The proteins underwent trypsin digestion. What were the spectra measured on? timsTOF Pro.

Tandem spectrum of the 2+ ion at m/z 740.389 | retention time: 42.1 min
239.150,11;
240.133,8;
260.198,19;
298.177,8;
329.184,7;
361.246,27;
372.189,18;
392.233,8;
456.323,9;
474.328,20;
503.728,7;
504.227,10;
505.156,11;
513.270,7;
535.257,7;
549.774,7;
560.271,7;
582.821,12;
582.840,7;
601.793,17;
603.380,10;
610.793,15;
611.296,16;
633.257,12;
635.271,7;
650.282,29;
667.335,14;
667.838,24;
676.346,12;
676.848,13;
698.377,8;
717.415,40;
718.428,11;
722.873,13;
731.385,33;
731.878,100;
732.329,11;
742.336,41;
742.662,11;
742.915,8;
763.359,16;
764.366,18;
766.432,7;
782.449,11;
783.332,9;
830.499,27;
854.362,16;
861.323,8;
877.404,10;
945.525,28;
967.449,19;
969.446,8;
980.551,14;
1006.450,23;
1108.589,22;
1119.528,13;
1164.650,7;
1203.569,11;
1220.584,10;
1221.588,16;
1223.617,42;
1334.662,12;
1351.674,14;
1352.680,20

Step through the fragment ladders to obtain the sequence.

The precursor's neutral mass is 1478.763 Da, given m/z 740.389 and charge 2+.

The y ions, taken from the C-terminus, build up from water plus a proton (19.018):
y2 260.198: +241.180 = a gap that could be K + L/I
y3 361.246: +101.048 = T
y4 474.328: +113.082 = L/I
y5 603.380: +129.052 = E
y6 717.415: +114.035 = N
y7 830.499: +113.084 = L/I
y8 945.525: +115.026 = D
y9 1108.589: +163.064 = Y
y10 1223.617: +115.028 = D
y11 1351.674: +128.057 = Q
Last y -> MH+ (whole peptide): 128.10 = K

From the N-terminus, the b series, with one proton (1.007) as its origin:
b ion 372.189: +371.182 = an open gap
b ion 535.257: +163.068 = Y
b ion 650.282: +115.025 = D
b ion 763.359: +113.077 = L/I
b ion 877.404: +114.045 = N
b ion 1006.450: +129.046 = E
b ion 1119.528: +113.078 = L/I
b ion 1220.584: +101.056 = T
Step from the last b ion to MH+ less water: 241.18 = a gap that could be K + L/I

From these steps alone: KQDYDLNELT<241.180>. I and L are not distinguished.

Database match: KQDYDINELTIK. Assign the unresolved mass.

241.180 Da is IK, whose residues add up to 241.179.
Whole peptide: calculated 1478.762 Da, measured 1478.763.

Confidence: very strong
Fragment matches:
260.198: y2
361.246: y3
474.328: y4
603.380: y5
717.415: y6
830.499: y7
945.525: y8
1108.589: y9
1223.617: y10
1351.674: y11
676.346: y11^2
372.189: b3
535.257: b4
650.282: b5
763.359: b6
877.404: b7
1006.450: b8
503.728: b8^2
1119.528: b9
560.271: b9^2
1220.584: b10
610.793: b10^2
667.335: b11^2
456.323: y4-H2O
1334.662: y11-NH3
239.150: b2-H2O
240.133: b2-NH3
633.257: b5-NH3
1203.569: b10-NH3
601.793: b10-H2O^2
731.385: prec-H2O^2
731.878: prec-NH3^2
611.296: b10^2 M+1
676.848: y11^2 M+1
1352.680: y11 M+1
Probably co-isolated: AGGVEVIANEYSDR/2 at m/z 740.35, with b6 513.270, y6 783.332, y7 854.362, y8 967.449